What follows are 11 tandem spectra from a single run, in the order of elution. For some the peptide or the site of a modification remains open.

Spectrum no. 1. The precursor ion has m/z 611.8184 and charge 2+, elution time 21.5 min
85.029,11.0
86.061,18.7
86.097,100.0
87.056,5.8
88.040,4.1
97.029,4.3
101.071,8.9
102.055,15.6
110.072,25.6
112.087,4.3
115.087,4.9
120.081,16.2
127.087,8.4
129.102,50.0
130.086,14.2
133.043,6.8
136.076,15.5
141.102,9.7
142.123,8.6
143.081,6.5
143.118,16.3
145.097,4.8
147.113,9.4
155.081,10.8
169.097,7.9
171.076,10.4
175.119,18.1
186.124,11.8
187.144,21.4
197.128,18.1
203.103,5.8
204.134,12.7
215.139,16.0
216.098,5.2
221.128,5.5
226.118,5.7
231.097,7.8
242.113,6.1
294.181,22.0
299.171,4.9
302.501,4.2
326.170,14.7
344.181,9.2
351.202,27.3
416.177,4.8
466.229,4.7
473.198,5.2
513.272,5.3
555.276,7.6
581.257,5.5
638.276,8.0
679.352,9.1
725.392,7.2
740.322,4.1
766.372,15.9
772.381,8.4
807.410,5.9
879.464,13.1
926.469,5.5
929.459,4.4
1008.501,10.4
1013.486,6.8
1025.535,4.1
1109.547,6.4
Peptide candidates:
#1 ITEIK(cam)DGDFK - 45%
#2 ITEIKD(cam)GDFK - 20%
#3 ITEIKDGD(cam)FK - 5%
The peaks do not settle the modification site.
Neutral mass: 1221.622 Da
Matched peaks under the best match: 86.10 is Imm-L/I, 88.04 is Imm-D, 102.06 is Imm-E, 120.08 is Imm-F, 129.10 is y1-H2O, 130.09 is y1-NH3, 147.11 is y1, 187.14 is a2, 197.13 is b2-H2O, 203.10 is internal-TE-CO, 215.14 is b2, 231.10 is internal-TE, 294.18 is y2, 326.17 is b3-H2O, 344.18 is b3, 466.23 is y4, 473.20 is internal-K(cam)DGD, 555.28 is y9++, 581.26 is y5, 766.37 is y6, 879.46 is y7, 929.46 is b8, 1008.50 is y8, 1109.55 is y9

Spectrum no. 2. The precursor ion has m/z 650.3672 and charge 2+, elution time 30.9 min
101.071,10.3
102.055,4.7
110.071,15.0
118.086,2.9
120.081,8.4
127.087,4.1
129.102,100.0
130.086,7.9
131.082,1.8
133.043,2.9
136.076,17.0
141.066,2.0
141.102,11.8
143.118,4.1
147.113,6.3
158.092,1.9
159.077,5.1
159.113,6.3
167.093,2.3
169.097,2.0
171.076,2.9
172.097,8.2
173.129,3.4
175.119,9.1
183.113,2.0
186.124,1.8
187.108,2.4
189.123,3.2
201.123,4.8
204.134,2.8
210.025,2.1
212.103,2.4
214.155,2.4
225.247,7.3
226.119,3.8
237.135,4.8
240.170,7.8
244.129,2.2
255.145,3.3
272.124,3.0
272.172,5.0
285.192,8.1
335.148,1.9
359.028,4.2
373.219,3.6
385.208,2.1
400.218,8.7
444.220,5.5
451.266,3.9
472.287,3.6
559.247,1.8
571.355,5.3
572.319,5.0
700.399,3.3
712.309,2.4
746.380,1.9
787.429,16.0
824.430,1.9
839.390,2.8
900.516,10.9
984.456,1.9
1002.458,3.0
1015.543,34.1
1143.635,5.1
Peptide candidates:
#1 (cam)-VKDISEVVTPR - 90%
Modifications: carbamidomethylation on the N-terminus
Monoisotopic mass: 1298.7194 Da
Matched intensity: 55%
Bonds covered: 10 of 10
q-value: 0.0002
Species: Homo sapiens
Neutral mass: 1298.720 Da
Residues the ladder does not order: none
Matched peaks: 102.06 is Imm-E, 129.10 is a1, 158.09 is y1-NH3, 173.13 is internal-IS-CO, 175.12 is y1, 183.11 is internal-IS-H2O, 201.12 is internal-IS, 244.13 is internal-KD, 255.15 is y2-NH3, 272.17 is y2, 285.19 is b2, 373.22 is y3, 400.22 is b3, 472.29 is y4, 571.36 is y5, 572.32 is y10++, 700.40 is y6, 787.43 is y7, 900.52 is y8, 1015.54 is y9, 1143.64 is y10

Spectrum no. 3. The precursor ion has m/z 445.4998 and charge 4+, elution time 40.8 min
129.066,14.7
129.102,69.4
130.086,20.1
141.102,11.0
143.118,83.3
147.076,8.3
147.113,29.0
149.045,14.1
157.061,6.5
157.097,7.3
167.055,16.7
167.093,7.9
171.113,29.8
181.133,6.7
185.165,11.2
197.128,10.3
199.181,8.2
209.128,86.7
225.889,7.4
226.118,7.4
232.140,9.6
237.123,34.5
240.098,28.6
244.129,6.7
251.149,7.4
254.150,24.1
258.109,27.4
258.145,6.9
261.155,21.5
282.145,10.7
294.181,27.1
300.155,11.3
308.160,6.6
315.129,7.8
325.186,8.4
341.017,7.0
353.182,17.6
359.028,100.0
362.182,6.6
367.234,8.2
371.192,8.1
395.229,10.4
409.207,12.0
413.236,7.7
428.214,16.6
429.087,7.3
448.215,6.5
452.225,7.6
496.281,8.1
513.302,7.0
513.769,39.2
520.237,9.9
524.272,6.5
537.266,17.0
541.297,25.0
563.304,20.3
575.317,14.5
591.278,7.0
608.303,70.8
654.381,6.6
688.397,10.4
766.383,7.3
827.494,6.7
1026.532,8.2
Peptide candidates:
#1 GLEQLLVGGSHLK(cam)ENK - 45%
#2 GLEQLLVGGSHLKE(cam)NK - 25%
The peaks do not settle the modification site.
Neutral mass: 1777.970 Da
Matched peaks under the best match: 129.10 is y1-H2O, 130.09 is y1-NH3, 143.12 is a2, 147.11 is y1, 171.11 is b2, 244.13 is y2-NH3, 261.16 is y2, 282.15 is b3-H2O, 300.16 is b3, 353.18 is internal-LEQ-H2O, 371.19 is internal-LEQ, 413.24 is y6++, 428.21 is b4, 513.30 is a5, 513.77 is y9++, 524.27 is b5-NH3, 541.30 is b5, 563.30 is y10++, 575.32 is y4, 654.38 is b6, 688.40 is y5, 1026.53 is y9

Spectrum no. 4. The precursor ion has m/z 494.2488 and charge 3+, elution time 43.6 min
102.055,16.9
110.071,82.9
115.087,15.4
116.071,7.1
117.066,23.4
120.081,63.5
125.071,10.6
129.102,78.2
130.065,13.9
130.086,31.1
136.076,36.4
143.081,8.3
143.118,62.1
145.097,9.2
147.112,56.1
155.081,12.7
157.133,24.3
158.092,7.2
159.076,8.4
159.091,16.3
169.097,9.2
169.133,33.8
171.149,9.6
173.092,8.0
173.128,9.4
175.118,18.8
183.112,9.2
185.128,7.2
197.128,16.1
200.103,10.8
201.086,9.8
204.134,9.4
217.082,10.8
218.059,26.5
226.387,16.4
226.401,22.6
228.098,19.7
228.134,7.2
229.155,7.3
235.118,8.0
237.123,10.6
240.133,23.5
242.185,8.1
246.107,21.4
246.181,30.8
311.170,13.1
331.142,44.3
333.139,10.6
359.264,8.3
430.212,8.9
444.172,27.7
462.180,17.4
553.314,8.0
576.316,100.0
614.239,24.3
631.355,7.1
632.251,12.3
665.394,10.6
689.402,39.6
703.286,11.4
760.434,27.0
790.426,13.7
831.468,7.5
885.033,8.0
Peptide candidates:
#1 (cam)-STSESTAALGC(cam)LVK - 70%
Neutral mass: 1479.725 Da
Matched peaks: 102.06 is Imm-E, 117.07 is a1, 129.10 is y1-H2O, 130.09 is y1-NH3, 147.11 is y1, 228.10 is b2-H2O, 229.16 is y2-NH3, 246.11 is b2, 246.18 is y2, 331.14 is internal-LGC(cam), 333.14 is b3, 359.26 is y3, 430.21 is internal-GC(cam)LV, 444.17 is b4-H2O, 462.18 is b4, 576.32 is y5, 632.25 is b6-H2O, 689.40 is y6, 703.29 is b7-H2O, 760.43 is y7, 831.47 is y8

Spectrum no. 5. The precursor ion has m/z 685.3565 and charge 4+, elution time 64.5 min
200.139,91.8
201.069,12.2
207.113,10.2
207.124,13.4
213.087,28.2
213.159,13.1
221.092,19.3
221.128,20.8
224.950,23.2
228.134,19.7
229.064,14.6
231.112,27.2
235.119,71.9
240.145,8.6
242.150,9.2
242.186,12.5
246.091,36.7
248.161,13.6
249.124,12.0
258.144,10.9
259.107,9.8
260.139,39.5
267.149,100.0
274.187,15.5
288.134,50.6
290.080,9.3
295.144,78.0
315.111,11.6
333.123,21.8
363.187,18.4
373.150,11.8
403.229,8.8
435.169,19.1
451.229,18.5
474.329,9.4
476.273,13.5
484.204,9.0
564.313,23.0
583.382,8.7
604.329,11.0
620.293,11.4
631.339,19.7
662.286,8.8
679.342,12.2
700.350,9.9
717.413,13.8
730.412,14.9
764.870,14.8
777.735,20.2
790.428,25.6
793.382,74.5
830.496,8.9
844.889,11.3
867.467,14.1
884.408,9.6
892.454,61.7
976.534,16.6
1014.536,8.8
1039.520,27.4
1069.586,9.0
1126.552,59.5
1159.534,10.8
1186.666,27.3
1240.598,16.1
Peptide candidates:
#1 (cam)-AVPHPDSQPDTIDHDLLLLQLSEK - 35%
Neutral mass: 2737.397 Da
Matched peaks: 200.14 is a2, 228.13 is b2, 258.14 is y2-H2O, 363.19 is y3, 476.27 is y4, 604.33 is y5, 717.41 is y6, 830.50 is y7

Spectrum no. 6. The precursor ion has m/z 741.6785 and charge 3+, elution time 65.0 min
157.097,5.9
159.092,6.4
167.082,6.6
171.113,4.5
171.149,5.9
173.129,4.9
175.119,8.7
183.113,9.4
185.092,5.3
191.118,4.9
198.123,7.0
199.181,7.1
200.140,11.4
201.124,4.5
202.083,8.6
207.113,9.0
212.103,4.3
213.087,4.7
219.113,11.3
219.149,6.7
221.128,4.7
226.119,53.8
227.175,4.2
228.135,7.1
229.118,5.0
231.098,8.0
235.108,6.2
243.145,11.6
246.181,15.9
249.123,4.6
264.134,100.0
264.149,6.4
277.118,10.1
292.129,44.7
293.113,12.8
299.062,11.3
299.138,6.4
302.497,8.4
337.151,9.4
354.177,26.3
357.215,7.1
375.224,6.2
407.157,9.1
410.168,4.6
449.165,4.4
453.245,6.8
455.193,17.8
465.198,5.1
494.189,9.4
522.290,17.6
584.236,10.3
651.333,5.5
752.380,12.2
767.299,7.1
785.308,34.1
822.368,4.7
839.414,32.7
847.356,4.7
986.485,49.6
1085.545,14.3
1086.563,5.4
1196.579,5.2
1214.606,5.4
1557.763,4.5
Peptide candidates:
#1 (cam)-AYYENSPQQVFSTEFEVK - 75%
Neutral mass: 2222.014 Da
Matched peaks: 157.10 is internal-SP-CO, 167.08 is internal-SP-H2O, 185.09 is internal-SP, 198.12 is internal-PQ-CO, 200.14 is internal-QV-CO, 201.12 is internal-EV-CO, 202.08 is internal-NS, 207.11 is internal-FS-CO, 213.09 is internal-TE-H2O, 226.12 is internal-PQ, 228.14 is internal-QV, 229.12 is internal-EV, 231.10 is internal-TE, 235.11 is internal-FS, 246.18 is y2, 249.12 is internal-EF-CO, 264.13 is a2, 277.12 is internal-EF, 292.13 is b2, 293.11 is internal-YE, 354.18 is internal-PQQ, 357.22 is y3-H2O, 375.22 is y3, 407.16 is internal-YEN, 453.25 is internal-PQQV, 455.19 is b3, 465.20 is internal-FSTE, 494.19 is internal-YENS, 522.29 is y4, 584.24 is b4, 651.33 is y5, 752.38 is y6, 767.30 is b6-H2O, 785.31 is b6, 839.41 is y7, 986.49 is y8, 1085.55 is y9, 1196.58 is y10-NH3

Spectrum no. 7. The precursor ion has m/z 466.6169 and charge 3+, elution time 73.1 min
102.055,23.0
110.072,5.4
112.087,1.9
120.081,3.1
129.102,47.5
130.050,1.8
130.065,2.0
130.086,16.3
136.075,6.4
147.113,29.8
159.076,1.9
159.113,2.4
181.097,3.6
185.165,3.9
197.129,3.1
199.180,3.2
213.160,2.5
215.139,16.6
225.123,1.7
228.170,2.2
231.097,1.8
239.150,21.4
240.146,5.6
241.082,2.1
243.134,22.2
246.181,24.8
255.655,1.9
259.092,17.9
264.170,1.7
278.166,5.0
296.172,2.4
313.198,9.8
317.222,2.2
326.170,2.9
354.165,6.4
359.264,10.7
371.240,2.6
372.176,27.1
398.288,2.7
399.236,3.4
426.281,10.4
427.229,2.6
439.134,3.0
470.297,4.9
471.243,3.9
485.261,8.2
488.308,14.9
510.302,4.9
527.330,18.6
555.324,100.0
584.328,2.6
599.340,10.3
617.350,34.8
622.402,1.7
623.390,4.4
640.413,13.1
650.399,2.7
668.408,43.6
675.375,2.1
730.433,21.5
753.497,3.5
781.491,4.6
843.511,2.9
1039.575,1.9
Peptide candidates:
#1 (cam)-VRLEILEELVK - 75%
Neutral mass: 1396.829 Da
Matched peaks: 102.06 is Imm-E, 112.09 is Imm-R-NH3, 129.10 is a1, 130.09 is y1-NH3, 147.11 is y1, 185.17 is internal-LV-CO, 213.16 is internal-LV, 215.14 is internal-LE-CO, 225.12 is internal-LE-H2O, 228.17 is y2-H2O, 231.10 is internal-EE-CO, 241.08 is internal-EE-H2O, 243.13 is internal-LE, 246.18 is y2, 259.09 is internal-EE, 278.17 is b4++, 296.17 is b2-NH3, 313.20 is b2, 354.17 is internal-LEE-H2O, 359.26 is y3, 372.18 is internal-LEE, 398.29 is a3, 399.24 is internal-RLE, 426.28 is b3, 470.30 is y4-H2O, 471.24 is internal-EELV, 485.26 is internal-EILE, 488.31 is y4, 527.33 is a4, 555.32 is b4, 599.34 is y5-H2O, 617.35 is y5, 640.41 is a5, 650.40 is b5-H2O, 668.41 is b5, 730.43 is y6, 753.50 is a6, 781.49 is b6, 843.51 is y7, 1039.58 is b8

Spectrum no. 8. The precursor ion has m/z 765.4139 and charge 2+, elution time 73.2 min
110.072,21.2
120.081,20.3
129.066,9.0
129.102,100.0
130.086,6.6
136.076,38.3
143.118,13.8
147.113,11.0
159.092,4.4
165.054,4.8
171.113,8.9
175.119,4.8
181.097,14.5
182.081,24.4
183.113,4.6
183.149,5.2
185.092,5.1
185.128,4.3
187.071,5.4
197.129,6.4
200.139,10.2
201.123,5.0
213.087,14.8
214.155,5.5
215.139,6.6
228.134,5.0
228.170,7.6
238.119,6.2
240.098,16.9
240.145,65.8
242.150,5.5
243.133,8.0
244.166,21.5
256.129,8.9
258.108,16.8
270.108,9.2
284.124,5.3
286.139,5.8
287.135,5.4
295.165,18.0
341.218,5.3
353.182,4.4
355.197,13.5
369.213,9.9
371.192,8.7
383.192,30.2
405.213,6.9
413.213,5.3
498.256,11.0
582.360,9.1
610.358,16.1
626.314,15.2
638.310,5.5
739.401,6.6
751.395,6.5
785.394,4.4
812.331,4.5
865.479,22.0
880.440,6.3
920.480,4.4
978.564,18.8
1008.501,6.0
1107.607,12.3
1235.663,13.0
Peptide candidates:
#1 KVPDGLPSALEQLY - 99%
Modifications: none
Monoisotopic mass: 1528.8137 Da
Matched intensity: 39%
Bonds covered: 7 of 13
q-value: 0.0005
Species: Homo sapiens
Neutral mass: 1528.813 Da
Residues the ladder does not order: K1-V2, P3-L6, P7-A9
Matched peaks: 136.08 is Imm-Y, 182.08 is y1, 228.17 is b2, 238.12 is internal-PSA-H2O, 256.13 is internal-PSA, 270.11 is internal-PDG, 286.14 is internal-DGL, 295.17 is y2, 353.18 is internal-LEQ-H2O, 355.20 is internal-GLPS, 369.21 is internal-LPSA, 371.19 is internal-LEQ, 383.19 is internal-PDGL, 405.21 is y3-H2O, 498.26 is internal-PSALE, 582.36 is a6, 610.36 is b6, 626.31 is internal-PSALEQ, 865.48 is b9, 920.48 is y8, 978.56 is b10, 1107.61 is b11, 1235.66 is b12

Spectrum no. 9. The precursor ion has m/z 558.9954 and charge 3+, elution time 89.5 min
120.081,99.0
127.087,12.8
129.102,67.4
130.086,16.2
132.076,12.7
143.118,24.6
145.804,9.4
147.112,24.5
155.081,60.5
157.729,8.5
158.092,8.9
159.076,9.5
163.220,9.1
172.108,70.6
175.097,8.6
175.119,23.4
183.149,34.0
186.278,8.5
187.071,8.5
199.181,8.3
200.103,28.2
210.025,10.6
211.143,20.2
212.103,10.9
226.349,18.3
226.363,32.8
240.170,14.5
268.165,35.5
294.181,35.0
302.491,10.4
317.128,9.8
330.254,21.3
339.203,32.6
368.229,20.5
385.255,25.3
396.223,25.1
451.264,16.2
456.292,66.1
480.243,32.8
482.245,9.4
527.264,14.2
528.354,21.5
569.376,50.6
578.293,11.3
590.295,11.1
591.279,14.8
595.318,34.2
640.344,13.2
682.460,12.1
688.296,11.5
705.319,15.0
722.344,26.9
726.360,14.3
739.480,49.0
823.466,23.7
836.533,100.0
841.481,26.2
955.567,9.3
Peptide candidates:
#1 (cam)-AAPLQGMLPGLLAPLR - 70%
Neutral mass: 1673.964 Da
Matched peaks: 158.09 is y1-NH3, 172.11 is a2, 175.12 is y1, 200.10 is b2, 268.17 is internal-LPG, 317.13 is internal-QGM, 339.20 is internal-PLQ, 368.23 is y3-NH3, 385.26 is y3, 396.22 is internal-PLQG, 456.29 is y4, 527.26 is internal-PLQGM, 569.38 is y5, 578.29 is b6-NH3, 595.32 is b6, 640.34 is internal-PLQGML, 682.46 is y6, 726.36 is b7, 739.48 is y7, 836.53 is y8

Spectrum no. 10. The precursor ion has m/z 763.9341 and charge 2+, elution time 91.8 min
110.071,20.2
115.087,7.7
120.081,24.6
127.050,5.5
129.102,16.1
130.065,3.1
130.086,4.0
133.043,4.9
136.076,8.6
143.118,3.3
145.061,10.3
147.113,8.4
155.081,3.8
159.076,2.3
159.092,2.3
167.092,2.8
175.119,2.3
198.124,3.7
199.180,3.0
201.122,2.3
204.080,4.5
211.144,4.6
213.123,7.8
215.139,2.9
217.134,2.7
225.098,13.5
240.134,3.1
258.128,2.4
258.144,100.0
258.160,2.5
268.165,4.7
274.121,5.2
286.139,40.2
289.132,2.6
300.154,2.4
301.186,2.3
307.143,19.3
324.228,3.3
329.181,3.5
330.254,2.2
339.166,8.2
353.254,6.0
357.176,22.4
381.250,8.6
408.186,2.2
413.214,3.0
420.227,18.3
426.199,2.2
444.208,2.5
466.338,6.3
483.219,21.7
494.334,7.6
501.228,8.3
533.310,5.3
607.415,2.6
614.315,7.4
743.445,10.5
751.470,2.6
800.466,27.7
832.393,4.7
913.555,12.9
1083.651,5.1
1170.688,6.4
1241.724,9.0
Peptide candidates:
#1 (cam)-DIASGLIGPLIIC(cam)K - 70%
Neutral mass: 1525.854 Da
Matched peaks: 129.10 is y1-H2O, 130.09 is y1-NH3, 133.04 is Imm-C(cam), 145.06 is a1, 147.11 is y1, 155.08 is internal-GP, 159.08 is internal-AS, 211.14 is internal-PL, 258.14 is a2, 268.17 is internal-IGP, 274.12 is internal-IC(cam), 286.14 is b2, 289.13 is y2-H2O, 307.14 is y2, 324.23 is internal-PLI, 329.18 is a3, 339.17 is b3-H2O, 357.18 is b3, 381.25 is internal-LIGP, 420.23 is y3, 426.20 is b4-H2O, 444.21 is b4, 483.22 is b5-H2O, 501.23 is b5, 533.31 is y4, 614.32 is b6, 743.45 is y6, 800.47 is y7, 913.56 is y8, 1083.65 is y10, 1170.69 is y11, 1241.72 is y12

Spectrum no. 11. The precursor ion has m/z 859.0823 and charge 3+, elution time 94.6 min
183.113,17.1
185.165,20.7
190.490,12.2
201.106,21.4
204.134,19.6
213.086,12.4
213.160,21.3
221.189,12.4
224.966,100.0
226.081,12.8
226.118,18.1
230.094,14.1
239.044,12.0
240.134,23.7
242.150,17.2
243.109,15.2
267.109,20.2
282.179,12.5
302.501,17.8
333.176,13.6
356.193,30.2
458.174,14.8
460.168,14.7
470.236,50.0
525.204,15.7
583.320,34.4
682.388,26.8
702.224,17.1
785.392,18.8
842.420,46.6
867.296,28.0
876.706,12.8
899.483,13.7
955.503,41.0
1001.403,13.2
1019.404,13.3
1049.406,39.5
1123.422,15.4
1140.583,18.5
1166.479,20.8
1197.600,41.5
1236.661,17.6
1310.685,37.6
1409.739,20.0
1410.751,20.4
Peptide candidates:
#1 MPC(cam)AEDYLSVVLNQLC(cam)VLHEK(cam) - 45%
#2 MPC(cam)AEDYLSVVLNQLC(cam)VLHE(cam)K - 20%
#3 MPC(cam)AEDYLSVVLNQLC(cam)VLH(cam)EK - 5%
The peaks do not settle the modification site.
Neutral mass: 2574.225 Da
Matched peaks under the best match: 185.17 is internal-VL-CO, 201.11 is a2, 204.13 is y1, 213.16 is internal-VL, 242.15 is internal-QL, 243.11 is internal-NQ, 267.11 is internal-HE, 333.18 is y2, 356.19 is internal-LNQ, 460.17 is b4, 470.24 is y3, 583.32 is y4, 682.39 is y5, 842.42 is y6, 867.30 is b7, 955.50 is y7, 1049.41 is b9-H2O, 1166.48 is b10, 1197.60 is y9, 1310.69 is y10, 1409.74 is y11, 1410.75 is y11 isotope

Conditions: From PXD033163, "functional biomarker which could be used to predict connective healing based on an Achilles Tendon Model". The sample is from Homo sapiens. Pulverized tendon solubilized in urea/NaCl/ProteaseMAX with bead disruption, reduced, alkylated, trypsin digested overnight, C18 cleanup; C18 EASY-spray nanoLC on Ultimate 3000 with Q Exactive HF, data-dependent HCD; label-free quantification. Recorded for this sample: material: Achilles tendon biopsy; clinical group: acute Achilles tendon rupture; method: C18 nanoLC, Q Exactive HF, data-dependent HCD. The sample was digested using trypsin. Fragmentation mode: HCD.